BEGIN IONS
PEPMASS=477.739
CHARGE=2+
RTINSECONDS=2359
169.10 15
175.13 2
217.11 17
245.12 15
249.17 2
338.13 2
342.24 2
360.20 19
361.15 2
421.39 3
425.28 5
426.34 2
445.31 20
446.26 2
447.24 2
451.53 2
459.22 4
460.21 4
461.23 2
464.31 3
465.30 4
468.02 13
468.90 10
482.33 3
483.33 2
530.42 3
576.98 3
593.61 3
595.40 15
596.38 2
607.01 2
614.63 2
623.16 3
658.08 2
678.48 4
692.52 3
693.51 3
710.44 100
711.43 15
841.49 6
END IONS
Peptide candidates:
1. LMDIGSYR (99%)
Modified residues: none
Elemental formula: C41H67N11O13S
Matched intensity: 75%
Observed mass: 953.463 Da
Fragment ions: y3 = 425.28; y4 = 482.33; y5 = 595.40; y6 = 710.44; y7 = 841.49; y7++ = 421.39; b2 = 245.12; b3 = 360.20; b5 = 530.42; y4-H2O = 464.31; y4-NH3 = 465.30; y6-H2O = 692.52; b3-H2O = 342.24; a2 = 217.11; a4 = 445.31; b3 M+1 = 361.15; y3 M+1 = 426.34; y5 M+1 = 596.38; y6 M+1 = 711.43

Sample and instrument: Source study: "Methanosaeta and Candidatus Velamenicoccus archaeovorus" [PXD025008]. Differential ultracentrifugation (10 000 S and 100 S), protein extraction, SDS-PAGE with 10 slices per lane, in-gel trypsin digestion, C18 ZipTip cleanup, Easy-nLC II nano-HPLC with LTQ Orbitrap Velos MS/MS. Sample conditions: run type: fraction series; organism: Methanosaeta and Candidatus Velamenicoccus archaeovorus (enrichment culture); material: cells; medium: methanogenic medium with limonene as carbon source; extract: 10 000 S pellet (10kS cells); fraction: gel slice 10. The enzyme used for digestion was trypsin. MS instrument: LTQ Orbitrap Velos | fragmentation: CID. The fragment scans are low resolution (about ±0.5 m/z).